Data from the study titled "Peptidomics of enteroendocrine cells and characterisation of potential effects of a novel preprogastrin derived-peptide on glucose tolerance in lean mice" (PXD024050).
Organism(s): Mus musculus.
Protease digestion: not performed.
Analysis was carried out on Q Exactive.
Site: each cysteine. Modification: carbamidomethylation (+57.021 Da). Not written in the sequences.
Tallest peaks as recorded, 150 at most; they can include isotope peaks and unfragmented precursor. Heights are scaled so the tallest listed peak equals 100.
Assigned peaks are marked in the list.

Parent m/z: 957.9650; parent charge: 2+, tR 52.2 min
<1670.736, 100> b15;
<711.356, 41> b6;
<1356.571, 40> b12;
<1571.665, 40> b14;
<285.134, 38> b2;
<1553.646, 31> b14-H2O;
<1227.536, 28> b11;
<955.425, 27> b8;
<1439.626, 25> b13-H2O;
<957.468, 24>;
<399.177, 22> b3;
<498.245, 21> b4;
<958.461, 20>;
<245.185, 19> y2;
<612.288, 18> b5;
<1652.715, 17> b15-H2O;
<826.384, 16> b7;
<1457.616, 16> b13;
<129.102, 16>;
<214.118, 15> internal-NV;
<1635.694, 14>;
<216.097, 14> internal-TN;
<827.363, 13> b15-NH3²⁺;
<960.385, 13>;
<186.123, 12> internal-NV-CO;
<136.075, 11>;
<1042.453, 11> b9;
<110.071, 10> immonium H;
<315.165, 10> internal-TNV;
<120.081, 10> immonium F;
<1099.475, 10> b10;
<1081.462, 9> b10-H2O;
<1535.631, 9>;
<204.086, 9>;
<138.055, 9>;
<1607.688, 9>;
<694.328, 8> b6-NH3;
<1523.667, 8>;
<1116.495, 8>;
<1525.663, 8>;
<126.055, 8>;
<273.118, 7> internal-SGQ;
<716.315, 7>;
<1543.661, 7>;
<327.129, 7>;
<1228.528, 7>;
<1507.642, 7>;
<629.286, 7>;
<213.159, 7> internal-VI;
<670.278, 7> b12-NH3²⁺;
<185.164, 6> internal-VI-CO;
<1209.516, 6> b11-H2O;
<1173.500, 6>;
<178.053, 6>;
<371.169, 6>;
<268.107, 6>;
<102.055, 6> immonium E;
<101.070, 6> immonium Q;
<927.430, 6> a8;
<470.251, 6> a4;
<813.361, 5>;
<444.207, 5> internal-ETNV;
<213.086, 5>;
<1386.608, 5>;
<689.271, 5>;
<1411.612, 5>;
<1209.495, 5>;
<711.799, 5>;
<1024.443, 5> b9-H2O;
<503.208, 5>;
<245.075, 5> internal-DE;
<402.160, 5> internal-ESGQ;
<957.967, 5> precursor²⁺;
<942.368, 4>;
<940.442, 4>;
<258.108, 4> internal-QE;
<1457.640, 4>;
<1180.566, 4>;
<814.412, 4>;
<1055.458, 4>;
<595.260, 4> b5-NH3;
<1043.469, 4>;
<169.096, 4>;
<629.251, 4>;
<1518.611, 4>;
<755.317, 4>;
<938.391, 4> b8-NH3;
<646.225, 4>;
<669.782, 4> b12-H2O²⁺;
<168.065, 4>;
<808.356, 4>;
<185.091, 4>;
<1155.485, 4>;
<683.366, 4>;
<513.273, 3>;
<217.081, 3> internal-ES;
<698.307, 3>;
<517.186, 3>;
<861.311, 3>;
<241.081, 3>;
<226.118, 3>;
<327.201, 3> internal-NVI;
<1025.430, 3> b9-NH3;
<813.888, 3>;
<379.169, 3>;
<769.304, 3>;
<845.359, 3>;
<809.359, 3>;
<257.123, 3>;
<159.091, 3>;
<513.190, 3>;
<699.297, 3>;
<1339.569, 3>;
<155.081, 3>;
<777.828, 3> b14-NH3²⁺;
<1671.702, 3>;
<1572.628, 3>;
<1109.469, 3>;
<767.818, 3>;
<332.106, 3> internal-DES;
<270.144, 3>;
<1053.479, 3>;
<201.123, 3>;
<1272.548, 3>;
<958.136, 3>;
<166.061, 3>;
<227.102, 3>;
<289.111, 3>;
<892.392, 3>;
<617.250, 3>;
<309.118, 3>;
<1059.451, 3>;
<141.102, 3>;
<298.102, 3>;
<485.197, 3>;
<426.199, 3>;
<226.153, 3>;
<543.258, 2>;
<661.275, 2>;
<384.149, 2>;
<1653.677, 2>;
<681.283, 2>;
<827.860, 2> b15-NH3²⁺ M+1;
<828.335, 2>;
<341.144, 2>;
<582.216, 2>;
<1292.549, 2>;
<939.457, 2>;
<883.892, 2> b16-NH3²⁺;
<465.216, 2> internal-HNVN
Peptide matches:
1. FHNVNVDESGQETNVIL	firm
PTMs: none | Formula: C82H127N23O30 | Calculated monoisotopic mass: 1913.9119 Da | Mass error: +1.8 ppm | Explained intensity: 61% | Bonds covered: 14 of 16 | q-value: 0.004 | Neutral mass: 1913.915 Da